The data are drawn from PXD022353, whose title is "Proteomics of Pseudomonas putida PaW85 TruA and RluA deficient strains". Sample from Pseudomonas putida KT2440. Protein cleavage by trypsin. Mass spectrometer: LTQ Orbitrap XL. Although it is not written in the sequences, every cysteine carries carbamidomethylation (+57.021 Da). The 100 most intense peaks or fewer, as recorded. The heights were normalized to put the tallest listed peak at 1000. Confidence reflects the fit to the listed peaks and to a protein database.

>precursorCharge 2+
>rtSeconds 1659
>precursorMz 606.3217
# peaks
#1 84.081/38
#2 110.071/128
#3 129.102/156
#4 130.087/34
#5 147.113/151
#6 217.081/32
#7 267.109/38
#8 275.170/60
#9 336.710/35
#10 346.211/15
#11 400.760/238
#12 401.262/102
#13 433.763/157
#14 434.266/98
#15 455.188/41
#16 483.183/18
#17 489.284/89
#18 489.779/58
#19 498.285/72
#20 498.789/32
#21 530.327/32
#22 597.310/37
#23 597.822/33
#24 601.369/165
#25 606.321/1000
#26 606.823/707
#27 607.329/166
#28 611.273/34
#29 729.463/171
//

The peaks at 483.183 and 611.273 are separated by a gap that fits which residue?
The match is lysine (K): gap 128.090, residue mass 128.095.

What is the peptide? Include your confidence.
TDEHKAALAGAK - 99%

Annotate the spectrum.
y1 (147.113), y3 (275.170), y4 (346.211), y6 (530.327), y7 (601.369), y8 (729.463), y9^2 (433.763), y10^2 (498.285), b2 (217.081), b4 (483.183), b5 (611.273), y1-H2O (129.102), y1-NH3 (130.087), y10-H2O^2 (489.284), y10-NH3^2 (489.779), a4 (455.188), p-H2O^2 (597.310), p^2 (606.321), int. EH (267.109), imm(K-NH3) (84.081), imm(H) (110.071), y9^2 iso1 (434.266), y10^2 iso1 (498.789), p^2 iso1 (606.823), p^2 iso2 (607.329)

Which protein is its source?
Thioredoxin (trx, Q88QI2), residues 182 to 193.

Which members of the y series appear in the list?
y1, y3, y4, y6, y7, y8, y9 and y10.

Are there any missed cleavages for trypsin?
1: after K5.